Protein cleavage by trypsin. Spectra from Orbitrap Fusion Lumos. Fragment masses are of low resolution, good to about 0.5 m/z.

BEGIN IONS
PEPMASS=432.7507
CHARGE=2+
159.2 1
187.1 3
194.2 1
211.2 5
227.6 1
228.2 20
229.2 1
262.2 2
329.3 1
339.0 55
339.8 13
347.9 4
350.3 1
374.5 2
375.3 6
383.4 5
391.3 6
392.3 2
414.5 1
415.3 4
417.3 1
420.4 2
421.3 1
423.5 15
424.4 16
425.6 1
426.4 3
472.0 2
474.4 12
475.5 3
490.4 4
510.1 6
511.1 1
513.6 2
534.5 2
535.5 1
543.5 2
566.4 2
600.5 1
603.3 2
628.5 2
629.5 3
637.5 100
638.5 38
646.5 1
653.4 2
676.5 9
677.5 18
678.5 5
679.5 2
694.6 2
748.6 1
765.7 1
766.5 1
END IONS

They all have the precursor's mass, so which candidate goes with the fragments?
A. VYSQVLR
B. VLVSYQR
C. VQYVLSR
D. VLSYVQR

Candidate C. b and y ions matched: 3 for A, 2 for B, 10 for C and 2 for D.

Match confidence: 99%
Peak labels:
- 211.2: b2-NH3
- 228.2: b2
- 262.2: y2
- 375.3: y3
- 383.4: y6²⁺
- 391.3: b3
- 392.3: b3 13C
- 423.5: parent-H2O²⁺
- 474.4: y4
- 475.5: y4 13C
- 490.4: b4
- 637.5: y5
- 638.5: y5 13C